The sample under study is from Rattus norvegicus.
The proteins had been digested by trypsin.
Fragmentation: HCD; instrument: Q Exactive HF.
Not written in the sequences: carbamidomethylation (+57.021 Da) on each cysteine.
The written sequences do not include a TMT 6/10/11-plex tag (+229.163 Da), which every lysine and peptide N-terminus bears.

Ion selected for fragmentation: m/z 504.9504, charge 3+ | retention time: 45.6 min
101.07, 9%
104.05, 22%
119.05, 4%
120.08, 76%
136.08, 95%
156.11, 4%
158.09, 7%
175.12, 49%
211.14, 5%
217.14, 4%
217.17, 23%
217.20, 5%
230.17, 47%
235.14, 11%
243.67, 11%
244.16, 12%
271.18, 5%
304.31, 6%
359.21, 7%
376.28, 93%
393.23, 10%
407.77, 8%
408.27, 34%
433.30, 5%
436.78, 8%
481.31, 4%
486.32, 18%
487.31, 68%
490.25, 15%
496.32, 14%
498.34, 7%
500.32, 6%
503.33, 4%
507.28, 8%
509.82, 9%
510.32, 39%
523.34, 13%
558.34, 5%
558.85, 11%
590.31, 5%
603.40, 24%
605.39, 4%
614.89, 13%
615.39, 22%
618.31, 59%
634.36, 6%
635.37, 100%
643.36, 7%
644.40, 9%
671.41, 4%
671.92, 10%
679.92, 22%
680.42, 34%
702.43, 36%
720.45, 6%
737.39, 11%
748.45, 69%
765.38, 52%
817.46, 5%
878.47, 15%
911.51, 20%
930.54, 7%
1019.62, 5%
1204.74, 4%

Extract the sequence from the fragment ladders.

Precursor neutral mass is 1511.829 Da (m/z 504.9504, charge state 3+).

b series from the N-terminal end, starting value H+ (1.007):
b1 359.21: +358.20 = E with the terminal +229.16
b2 490.25: +131.04 = M
b3 618.31: +128.06 = Q
b4 765.38: +147.07 = F
b5 878.47: +113.09 = L/I
Remaining mass between the last b ion and MH+ - H2O: 616.36 = a gap, not read here

These singly charged ions give only part of the sequence: EMQFL{616.36}. Any L could be I.

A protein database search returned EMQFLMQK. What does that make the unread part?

MQK(+229.16) accounts for the 616.36 gap (calc. 616.357).
The peptide's calculated mass is 1511.825 Da.

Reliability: 99%
Peak assignments: {"y3": 635.37, "y1": 376.28, "imm. F": 120.08, "y2-NH3": 487.31, "b3": 618.31, "b4": 765.38, "cleaved tag": 230.17, "imm. M": 104.05, "y2-H2O": 486.32, "b2": 490.25, "b5": 878.47, "y2-NH3^2": 244.16, "a4": 737.39, "imm. Q": 101.07, "b1": 359.21, "a3": 590.31}